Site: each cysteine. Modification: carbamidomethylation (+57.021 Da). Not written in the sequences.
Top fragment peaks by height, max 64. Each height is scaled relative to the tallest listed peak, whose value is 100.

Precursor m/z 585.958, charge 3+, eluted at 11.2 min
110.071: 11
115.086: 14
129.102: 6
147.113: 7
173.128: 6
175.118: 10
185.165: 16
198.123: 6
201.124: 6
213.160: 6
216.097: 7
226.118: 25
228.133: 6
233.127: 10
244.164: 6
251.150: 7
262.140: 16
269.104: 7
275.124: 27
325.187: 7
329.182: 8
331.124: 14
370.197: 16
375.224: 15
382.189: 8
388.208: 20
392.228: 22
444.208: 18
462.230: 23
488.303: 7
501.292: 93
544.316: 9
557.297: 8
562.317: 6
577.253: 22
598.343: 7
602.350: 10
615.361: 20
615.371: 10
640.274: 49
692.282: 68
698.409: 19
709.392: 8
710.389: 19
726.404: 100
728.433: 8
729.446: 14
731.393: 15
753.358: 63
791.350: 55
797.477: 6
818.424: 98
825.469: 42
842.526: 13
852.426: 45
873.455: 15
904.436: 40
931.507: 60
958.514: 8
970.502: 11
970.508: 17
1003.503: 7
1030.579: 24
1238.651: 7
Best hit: HMIEEIVLVDDASER
Confidence: 50%
Other candidates: HMLEEIVLVDDASER 50%
Neutral mass: 1754.852 Da
Fragment ions (top candidate): [(692.28, "y6"), (753.36, "b6"), (791.35, "y7"), (640.27, "b5"), (852.43, "b7"), (904.44, "y8"), (462.23, "y4"), (577.25, "y5"), (444.21, "y8-NH3++"), (110.07, "immonium H"), (175.12, "y1"), (382.19, "b3"), (269.10, "b2"), (1003.50, "y9")]

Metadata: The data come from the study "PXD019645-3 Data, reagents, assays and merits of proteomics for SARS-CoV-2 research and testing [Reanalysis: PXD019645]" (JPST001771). The digestion used trypsin. The experiment used Orbitrap Fusion Lumos as its mass spectrometer.